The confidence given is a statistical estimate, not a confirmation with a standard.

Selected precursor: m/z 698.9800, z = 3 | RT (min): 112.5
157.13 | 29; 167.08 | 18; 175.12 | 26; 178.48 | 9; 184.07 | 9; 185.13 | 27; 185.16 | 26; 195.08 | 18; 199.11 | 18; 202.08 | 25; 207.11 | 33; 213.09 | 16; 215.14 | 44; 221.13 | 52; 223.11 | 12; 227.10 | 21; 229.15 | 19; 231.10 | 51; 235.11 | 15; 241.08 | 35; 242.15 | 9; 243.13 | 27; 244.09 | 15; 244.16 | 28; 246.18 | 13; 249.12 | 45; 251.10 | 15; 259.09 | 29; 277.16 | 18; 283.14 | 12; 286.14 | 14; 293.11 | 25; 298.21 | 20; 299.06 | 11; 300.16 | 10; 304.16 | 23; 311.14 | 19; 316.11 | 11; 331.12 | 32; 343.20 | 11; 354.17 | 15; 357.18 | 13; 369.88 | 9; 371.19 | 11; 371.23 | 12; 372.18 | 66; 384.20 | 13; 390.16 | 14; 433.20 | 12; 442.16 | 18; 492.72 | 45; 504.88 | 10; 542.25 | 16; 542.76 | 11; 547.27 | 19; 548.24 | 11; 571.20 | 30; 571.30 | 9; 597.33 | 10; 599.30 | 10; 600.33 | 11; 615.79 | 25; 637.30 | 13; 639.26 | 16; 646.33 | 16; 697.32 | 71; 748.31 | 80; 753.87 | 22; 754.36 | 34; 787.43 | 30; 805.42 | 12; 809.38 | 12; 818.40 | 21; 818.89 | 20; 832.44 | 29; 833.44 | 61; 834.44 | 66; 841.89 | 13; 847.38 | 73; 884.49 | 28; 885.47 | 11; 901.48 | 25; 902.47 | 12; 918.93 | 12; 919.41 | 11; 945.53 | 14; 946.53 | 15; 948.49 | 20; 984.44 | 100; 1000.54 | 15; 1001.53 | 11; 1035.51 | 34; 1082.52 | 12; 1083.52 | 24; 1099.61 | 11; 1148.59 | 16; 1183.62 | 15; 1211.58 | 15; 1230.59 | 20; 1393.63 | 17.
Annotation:
175.12 → y1
231.10 → a2
241.08 → b2-H2O
259.09 → b2
300.16 → internal VAE
304.16 → y2
316.11 → internal AED
331.12 → internal ESN
357.18 → internal NEI
384.20 → internal FVH
433.20 → y3
442.16 → b4-H2O
492.72 → y8++
542.25 → y9++
547.27 → internal YFVH
548.24 → y4
571.20 → b5-H2O
615.79 → y10++
697.32 → y11++
748.31 → y6
753.87 → y12++
809.38 → y13-H2O++
818.40 → y13++
847.38 → y7
918.93 → y15++
984.44 → y8
1083.52 → y9
1230.59 → y10
1393.63 → y11
Best match: EESNEIYFVHVAEDEER
Conf.: 0.99
Also possible: n/a
Modified residues: none | Formula: C90H131N23O35 | Bond coverage: 13 of 16 | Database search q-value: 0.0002 | Protein match: Dihydroorotate dehydrogenase electron transfer subunit iron-sulphur cluster binding domain-containing protein (aq_2098, O67867) | Protein's organism: Aquifex aeolicus | Observed mass: 2093.918 Da
Probable second peptide in the scan: ALIVVNPEVSSIR/2 at m/z 698.91, with b2 185.13, b3 298.21, y7 787.43, y8 901.48, y9 1000.54, y10 1099.61

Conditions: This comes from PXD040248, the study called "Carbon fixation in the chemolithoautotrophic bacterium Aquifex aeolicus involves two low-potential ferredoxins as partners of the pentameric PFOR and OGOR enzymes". Taxon: Aquifex aeolicus. Sample details: strain: VF5; material: cells; medium: SME mineral medium with thiosulfate under H2/CO2; time: late exponential phase; extract: total protein extract (5% SDS), S-Trap digestion. The digesting enzyme was trypsin. These are HCD spectra acquired on Q Exactive.